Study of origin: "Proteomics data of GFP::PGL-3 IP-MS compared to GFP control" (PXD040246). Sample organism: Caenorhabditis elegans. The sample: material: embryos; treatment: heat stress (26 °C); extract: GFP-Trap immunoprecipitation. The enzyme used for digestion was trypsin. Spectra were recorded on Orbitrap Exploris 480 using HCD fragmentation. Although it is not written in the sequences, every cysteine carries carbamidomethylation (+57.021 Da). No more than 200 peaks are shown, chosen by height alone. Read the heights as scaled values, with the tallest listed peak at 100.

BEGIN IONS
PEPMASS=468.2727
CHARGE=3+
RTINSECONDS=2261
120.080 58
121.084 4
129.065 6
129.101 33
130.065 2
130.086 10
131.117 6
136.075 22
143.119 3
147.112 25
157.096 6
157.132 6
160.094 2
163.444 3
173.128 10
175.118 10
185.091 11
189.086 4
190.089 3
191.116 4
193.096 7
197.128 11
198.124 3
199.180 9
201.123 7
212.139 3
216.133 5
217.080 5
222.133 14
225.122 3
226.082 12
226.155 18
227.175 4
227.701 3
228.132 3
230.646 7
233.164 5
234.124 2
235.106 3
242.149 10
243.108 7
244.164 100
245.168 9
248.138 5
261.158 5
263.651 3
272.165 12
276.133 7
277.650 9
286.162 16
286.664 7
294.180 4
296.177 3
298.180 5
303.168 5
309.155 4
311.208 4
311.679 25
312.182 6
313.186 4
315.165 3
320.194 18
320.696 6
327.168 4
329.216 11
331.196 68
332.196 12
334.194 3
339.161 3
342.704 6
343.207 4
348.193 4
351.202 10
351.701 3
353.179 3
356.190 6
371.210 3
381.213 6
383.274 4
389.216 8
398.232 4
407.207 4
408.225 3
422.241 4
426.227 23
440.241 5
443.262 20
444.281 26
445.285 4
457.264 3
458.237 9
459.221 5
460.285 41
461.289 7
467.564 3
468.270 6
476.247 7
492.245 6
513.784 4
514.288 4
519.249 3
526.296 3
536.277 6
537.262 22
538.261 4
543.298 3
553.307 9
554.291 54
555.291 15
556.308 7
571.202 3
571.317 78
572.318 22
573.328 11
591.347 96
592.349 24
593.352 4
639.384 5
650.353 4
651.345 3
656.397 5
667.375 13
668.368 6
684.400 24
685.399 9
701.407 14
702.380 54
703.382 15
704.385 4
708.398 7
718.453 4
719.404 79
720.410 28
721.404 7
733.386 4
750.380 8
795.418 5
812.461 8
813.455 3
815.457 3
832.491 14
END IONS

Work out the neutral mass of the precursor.
A neutral mass of 1401.796 Da follows from (m/z − 1.00728) × 3.

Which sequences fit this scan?
KSLNQLQFLSPK
ID confidence: near certain, 99%

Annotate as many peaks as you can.
imm. F (120.080), imm. F 13C (121.084), y1-H2O (129.101), y1-NH3 (130.086), y1 (147.112), y3-H2O 2+ (157.096), int SL-CO (173.128), int SP (185.091), b2-H2O (198.124), int SL (201.123), b2 (216.133), b4 2+ (222.133), y2-H2O (226.155), int LN (228.132), int FL-CO (233.164), int QL (242.149), int NQ (243.108), y2 (244.164), y2 13C (245.168), int QF-CO (248.138), int FL (261.158), int QF (276.133), b5-NH3 2+ (277.650), b5 2+ (286.162), b5 2+ 13C (286.664), y5 2+ (296.177), b3-H2O (311.208), y3-H2O (313.186), int SLN (315.165), b3 (329.216), y3 (331.196), y3 13C (332.196), b6-NH3 2+ (334.194), b6 2+ (342.704), b6 2+ 13C (343.207), y6-H2O 2+ (351.202), y6-H2O 2+ 13C (351.701), int LNQ (356.190), int LQF (389.216), b4 (443.262), y4 (444.281), y4 13C (445.285), prec 3+ (468.270), int QFLS (476.247), b5-H2O (553.307), b5-NH3 (554.291), b5-NH3 13C (555.291), b5 (571.317), b5 13C (572.318), y5 (591.347), y5 13C (592.349), y5 13C2 (593.352), b6-NH3 (667.375), b6 (684.400), b6 13C (685.399), y6-NH3 (702.380), y6-NH3 13C (703.382), y6-NH3 13C2 (704.385), y6 (719.404), y6 13C (720.410), b7 (812.461), y7-NH3 (815.457), y7 (832.491)

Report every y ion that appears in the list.
y1, y2, y3, y4, y5, y6 and y7.

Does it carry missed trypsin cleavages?
Missed cleavages: 1; C-terminal to K1.

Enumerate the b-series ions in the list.
b2, b3, b4, b5, b6 and b7.

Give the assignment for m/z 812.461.
The peak at m/z 812.461 is b7: the first 7 residues (KSLNQLQ), charge 1+.